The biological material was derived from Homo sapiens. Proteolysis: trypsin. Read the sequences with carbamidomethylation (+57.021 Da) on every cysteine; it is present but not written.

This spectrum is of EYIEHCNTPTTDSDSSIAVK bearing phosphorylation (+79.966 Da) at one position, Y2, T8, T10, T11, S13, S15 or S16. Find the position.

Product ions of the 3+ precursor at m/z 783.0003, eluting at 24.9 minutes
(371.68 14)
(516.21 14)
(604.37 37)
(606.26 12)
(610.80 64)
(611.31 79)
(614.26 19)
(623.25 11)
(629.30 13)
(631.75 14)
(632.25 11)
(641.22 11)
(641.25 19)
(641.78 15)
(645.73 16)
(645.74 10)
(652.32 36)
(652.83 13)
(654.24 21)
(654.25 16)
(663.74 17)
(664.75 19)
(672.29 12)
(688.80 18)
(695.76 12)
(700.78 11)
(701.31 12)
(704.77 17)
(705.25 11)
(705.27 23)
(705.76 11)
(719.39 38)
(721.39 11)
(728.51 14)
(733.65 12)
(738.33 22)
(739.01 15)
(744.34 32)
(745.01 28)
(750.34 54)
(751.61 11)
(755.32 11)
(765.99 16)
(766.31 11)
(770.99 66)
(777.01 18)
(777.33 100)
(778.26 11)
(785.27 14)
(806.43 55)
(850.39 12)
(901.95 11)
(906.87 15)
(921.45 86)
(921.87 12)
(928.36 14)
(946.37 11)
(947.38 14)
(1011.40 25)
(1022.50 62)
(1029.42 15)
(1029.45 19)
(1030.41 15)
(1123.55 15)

EYIEHCNT[+79.9663]PTTDSDSSIAVK, modified at T8. Localization to T8 is in line with y12²⁺ at 610.80 and y11 at 1123.55; localization to T10 is not. Looking at y12²⁺ at 610.80, y10 at 1022.50 and y11 at 1123.55, the match is with T8, not with T11. What is seen for y12²⁺ at 610.80, y9 at 921.45 and y10 at 1022.50 fits T8 and does not fit S13.

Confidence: confident
What each peak is: {"604.37": "y6", "719.39": "y7", "806.43": "y8", "921.45": "y9", "1022.50": "y10", "1123.55": "y11", "610.80": "y12²⁺", "701.31": "y13²⁺", "906.87": "y16²⁺", "672.29": "b5", "946.37": "b7", "652.32": "y13-H3PO4²⁺", "928.36": "b7-H2O", "1029.42": "b8-H3PO4", "614.26": "b10-H3PO4²⁺", "654.24": "b10-H2O²⁺", "704.77": "b11-H2O²⁺", "705.25": "b11-NH3²⁺", "750.34": "precursor-H3PO4³⁺", "777.33": "precursor-NH3³⁺", "611.31": "y12²⁺+i"}